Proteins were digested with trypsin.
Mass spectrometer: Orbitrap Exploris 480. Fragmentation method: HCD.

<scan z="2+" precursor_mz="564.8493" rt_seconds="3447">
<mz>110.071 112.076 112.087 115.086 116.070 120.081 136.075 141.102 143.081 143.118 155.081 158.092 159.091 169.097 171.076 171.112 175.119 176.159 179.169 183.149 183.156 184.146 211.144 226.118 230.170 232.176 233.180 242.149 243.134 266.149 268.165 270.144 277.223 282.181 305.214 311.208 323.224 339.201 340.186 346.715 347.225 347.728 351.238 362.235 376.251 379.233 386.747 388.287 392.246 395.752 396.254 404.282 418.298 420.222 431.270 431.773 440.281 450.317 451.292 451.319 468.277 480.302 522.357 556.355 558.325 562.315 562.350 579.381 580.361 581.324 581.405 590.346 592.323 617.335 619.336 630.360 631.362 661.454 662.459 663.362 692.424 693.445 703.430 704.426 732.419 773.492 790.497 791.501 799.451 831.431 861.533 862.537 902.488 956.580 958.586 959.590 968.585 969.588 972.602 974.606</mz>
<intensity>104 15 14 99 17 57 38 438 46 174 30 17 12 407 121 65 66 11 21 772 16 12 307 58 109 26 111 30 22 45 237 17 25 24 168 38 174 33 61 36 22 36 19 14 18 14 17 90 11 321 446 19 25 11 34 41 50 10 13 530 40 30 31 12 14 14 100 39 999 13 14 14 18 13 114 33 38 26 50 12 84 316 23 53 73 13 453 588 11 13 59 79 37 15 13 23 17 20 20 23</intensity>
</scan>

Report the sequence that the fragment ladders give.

Charge 2+ and m/z 564.8493 put the neutral mass of the precursor at 1127.684 Da.

y series from the C-terminal end, starting value H2O + H+ (19.018):
y1 451.319: +432.301 = K(+304.21)
y2 580.361: +129.042 = E
y3 693.445: +113.084 = L/I
y4 790.497: +97.052 = P
y5 861.533: +71.036 = A
y6 958.586: +97.053 = P
From the final y ion to the full peptide (MH+): 170.11 = possibly A + V, or G + L/I

b fragments, read from the N-terminus, starting with one proton (1.007):
b2 171.112: +170.105 = possibly A + V, or G + L/I
b3 268.165: +97.053 = P
b4 339.201: +71.036 = A

Reading, N- to C-terminus: <170.105>PAPLEK[+304.2071] (unresolved stretches are given as masses). Each L may be isoleucine.

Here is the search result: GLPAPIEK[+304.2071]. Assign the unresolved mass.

170.105 Da is GL, whose residues add up to 170.106.
Peptide mass: 1127.687 Da (calculated).

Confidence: 0.99
Interpreted peaks:
143.118,a2
171.112,b2
266.149,int PAP
268.165,b3
282.181,int LPA
305.214,whole tag
311.208,a4
339.201,b4
340.186,int PIE
379.233,int LPAP
386.747,y4-H2O++
395.752,y4++
431.270,y5++
451.319,y1
562.350,y2-H2O
580.361,y2
693.445,y3
790.497,y4
861.533,y5
958.586,y6